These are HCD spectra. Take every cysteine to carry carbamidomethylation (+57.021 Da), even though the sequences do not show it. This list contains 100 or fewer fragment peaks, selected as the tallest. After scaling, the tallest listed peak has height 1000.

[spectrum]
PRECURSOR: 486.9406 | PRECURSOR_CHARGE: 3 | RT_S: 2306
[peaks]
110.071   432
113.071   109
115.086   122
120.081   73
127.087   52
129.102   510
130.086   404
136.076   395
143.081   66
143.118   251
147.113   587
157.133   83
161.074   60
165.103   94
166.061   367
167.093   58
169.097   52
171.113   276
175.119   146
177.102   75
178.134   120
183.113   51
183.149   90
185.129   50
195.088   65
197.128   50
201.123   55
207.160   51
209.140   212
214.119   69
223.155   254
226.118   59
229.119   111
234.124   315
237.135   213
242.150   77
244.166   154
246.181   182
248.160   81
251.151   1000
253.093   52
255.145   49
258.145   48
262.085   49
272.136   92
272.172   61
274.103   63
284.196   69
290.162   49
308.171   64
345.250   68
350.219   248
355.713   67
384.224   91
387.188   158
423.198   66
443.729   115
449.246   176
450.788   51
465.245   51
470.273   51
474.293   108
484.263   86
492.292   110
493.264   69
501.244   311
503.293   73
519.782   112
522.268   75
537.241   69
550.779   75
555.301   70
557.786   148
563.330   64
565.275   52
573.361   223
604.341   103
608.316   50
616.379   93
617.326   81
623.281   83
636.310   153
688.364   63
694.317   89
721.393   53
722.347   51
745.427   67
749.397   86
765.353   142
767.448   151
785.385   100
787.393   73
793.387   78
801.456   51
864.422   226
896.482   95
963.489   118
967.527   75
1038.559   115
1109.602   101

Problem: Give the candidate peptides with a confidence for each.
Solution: LHVAAAEGHVEVVK
Probability: 99%
Could also be: none close

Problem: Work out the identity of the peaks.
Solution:
251.15,b2
147.11,y1
129.10,y1-H2O
110.07,imm. H
130.09,y1-NH3
223.16,a2
350.22,b3
573.36,y5
246.18,y2
449.25,y13+++
767.45,y7
557.79,b11++
1038.56,y10
443.73,b9++
519.78,y10++
492.29,b5
474.29,y4
1109.60,y11
896.48,y8
384.22,y7++
749.40,b8
484.26,y9++
242.15,internal VAA
967.53,y9
555.30,y11++
214.12,internal AAA
493.26,b10++
345.25,y3
355.71,y6++
423.20,internal EGHV
563.33,b6
308.17,internal HVA
465.25,internal HVEV